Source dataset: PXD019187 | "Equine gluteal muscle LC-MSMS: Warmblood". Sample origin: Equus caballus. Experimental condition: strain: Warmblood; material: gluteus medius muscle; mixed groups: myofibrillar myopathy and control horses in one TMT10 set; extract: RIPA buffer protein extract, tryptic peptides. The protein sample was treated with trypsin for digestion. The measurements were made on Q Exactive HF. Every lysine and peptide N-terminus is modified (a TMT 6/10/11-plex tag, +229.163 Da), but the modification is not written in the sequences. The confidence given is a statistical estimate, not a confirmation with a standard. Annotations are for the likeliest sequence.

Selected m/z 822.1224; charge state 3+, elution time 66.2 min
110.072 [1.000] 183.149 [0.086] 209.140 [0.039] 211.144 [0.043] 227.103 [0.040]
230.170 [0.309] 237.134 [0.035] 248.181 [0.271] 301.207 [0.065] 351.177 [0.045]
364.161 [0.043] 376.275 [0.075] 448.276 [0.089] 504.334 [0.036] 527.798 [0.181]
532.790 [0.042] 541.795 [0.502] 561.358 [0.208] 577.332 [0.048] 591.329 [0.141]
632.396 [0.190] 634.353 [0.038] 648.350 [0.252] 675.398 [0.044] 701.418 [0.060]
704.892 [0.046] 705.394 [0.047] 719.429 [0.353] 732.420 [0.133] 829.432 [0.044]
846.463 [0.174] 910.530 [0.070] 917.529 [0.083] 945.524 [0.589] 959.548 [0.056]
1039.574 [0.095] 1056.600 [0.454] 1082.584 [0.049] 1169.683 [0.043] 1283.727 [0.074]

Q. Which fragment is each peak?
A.
110.072 imm. H
183.149 int. LP-CO
209.140 int. HV-CO
211.144 int. LP
227.103 int. PE
230.170 cleaved tag
237.134 int. HV
301.207 b1
351.177 int. HVN
364.161 int. PEH
448.276 b2
504.334 y2
532.790 b8-H2O^2+
541.795 b8^2+
561.358 b3
591.329 b9^2+
632.396 b4
648.350 b10^2+
675.398 y4
701.418 b5-H2O
704.892 b11^2+
705.394 b11^2+ isotope
719.429 b5
732.420 y5
829.432 y6-NH3
846.463 y6
917.529 a7
945.524 b7
959.548 y7
1039.574 y8-NH3
1056.600 y8
1082.584 b8
1169.683 y9
1283.727 y10

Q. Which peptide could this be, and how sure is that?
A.
  AFLASPEHVNLPINGNGKQ (99%)